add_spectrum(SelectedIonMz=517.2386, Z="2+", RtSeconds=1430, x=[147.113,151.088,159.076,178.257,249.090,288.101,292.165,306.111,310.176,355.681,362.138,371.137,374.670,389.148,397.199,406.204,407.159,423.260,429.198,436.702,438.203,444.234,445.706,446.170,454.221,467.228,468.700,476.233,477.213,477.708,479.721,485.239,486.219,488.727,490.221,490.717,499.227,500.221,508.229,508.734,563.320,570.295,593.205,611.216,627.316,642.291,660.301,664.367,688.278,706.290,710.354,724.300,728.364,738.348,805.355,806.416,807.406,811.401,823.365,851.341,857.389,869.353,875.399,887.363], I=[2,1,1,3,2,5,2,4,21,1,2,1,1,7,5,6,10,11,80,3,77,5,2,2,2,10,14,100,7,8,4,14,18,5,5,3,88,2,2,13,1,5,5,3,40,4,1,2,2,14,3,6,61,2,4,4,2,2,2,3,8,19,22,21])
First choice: DQYGM(+15.99)LYK (confidence 0.98)
Precursor mass error: +3.9 ppm; Cleavages seen: 5 of 7; Protein: Ataxin-1-like (ATXN1L, P0C7T5); Residues whose order the peaks leave open: D1-Y3
Peak assignments:
147.11 → y1
292.17 → y2-H2O
310.18 → y2
389.15 → b3-H2O
407.16 → b3
423.26 → y3
446.17 → b4-H2O
485.24 → precursor-CH4SO^2
508.23 → precursor-H2O^2
563.32 → y5-CH4SO
570.30 → y4
593.21 → b5-H2O
611.22 → b5
627.32 → y5
660.30 → b6-CH4SO
706.29 → b6-H2O
724.30 → b6
823.37 → b7-CH4SO
869.35 → b7-H2O
887.36 → b7

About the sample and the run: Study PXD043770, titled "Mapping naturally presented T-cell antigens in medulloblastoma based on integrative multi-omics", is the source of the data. The sample was prepared from Homo sapiens. Experimental condition: material: brain tumor tissue; clinical group: medulloblastoma; extract: HLA class I immunoprecipitation (W6/32). Protease treatment was omitted before the peptides were measured. The mass spectrometer used was Orbitrap Fusion Lumos, with CID as the fragmentation method.